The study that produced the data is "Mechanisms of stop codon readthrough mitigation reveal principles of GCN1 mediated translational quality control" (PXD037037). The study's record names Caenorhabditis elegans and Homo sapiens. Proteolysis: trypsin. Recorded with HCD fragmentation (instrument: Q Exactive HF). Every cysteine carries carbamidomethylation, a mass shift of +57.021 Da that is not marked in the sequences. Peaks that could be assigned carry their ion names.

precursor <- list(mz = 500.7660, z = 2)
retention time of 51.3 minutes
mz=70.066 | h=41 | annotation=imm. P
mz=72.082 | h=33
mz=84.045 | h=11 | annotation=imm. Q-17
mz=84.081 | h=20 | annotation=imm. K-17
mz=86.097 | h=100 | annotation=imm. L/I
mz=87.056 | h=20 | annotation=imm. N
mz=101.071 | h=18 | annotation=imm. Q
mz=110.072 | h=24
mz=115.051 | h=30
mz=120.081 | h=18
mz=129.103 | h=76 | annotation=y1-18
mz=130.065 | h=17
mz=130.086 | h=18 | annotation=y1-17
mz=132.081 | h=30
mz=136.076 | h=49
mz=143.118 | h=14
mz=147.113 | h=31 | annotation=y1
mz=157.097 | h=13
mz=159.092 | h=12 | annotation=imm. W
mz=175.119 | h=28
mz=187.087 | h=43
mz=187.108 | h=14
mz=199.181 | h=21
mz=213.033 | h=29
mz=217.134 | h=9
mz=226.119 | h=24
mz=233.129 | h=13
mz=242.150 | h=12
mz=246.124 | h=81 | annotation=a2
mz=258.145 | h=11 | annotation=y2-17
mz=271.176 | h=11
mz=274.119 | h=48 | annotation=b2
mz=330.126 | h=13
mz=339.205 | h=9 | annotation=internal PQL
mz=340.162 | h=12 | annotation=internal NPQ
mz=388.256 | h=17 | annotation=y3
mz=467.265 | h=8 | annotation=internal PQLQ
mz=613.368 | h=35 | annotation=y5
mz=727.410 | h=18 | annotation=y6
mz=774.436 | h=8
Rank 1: SWNPQLQK, 0.99
Calculated mass: 999.5138 Da
Mass error: +3.7 ppm
Explained intensity: 56%
From protein: EGF-like domain-containing protein (kola-5, Q9XUF9)
Residues: 432-439
Taxon: Caenorhabditis elegans